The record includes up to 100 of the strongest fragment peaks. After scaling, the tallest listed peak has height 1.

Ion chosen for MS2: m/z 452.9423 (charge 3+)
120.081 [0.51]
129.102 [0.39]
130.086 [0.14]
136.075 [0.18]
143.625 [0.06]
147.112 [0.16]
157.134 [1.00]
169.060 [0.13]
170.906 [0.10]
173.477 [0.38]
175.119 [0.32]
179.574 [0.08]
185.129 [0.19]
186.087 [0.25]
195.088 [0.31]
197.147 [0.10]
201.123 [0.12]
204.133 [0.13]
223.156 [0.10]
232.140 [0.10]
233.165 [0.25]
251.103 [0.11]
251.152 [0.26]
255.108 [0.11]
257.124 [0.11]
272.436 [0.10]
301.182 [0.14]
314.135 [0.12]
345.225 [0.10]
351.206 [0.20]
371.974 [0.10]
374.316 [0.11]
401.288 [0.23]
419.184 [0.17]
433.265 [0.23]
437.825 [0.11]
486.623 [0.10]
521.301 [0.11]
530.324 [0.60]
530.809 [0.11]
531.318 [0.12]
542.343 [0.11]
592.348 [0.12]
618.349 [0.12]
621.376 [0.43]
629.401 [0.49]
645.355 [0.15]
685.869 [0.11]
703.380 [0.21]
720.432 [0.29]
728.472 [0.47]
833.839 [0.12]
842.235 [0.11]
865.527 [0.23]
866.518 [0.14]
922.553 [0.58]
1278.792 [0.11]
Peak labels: a2 157.134; y1 175.119; b2 185.129; y3 401.288; y7²⁺ 433.265; y9-H2O²⁺ 521.301; y4 530.324; y5 629.401; y6 728.472; y7 865.527; y8 922.553
Likeliest peptide: ALLHGHVVELLR
Probability correct: 99%
Elemental formula: C62H105N19O15
Precursor mass error: +1.0 ppm
Intensity explained: 37%
Cleavages seen: 8 of 11
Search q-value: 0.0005
Order not shown by the fragments: A1-L2, L3-H4

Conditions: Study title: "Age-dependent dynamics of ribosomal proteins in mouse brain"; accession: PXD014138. The sample analysed here came from Mus musculus. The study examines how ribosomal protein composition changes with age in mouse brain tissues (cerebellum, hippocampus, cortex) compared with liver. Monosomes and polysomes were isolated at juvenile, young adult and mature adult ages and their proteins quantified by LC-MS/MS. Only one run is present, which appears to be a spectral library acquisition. Experimental condition: strain: CD-1 IGS. Cleavage enzyme: trypsin. What were the spectra measured on? Orbitrap Fusion.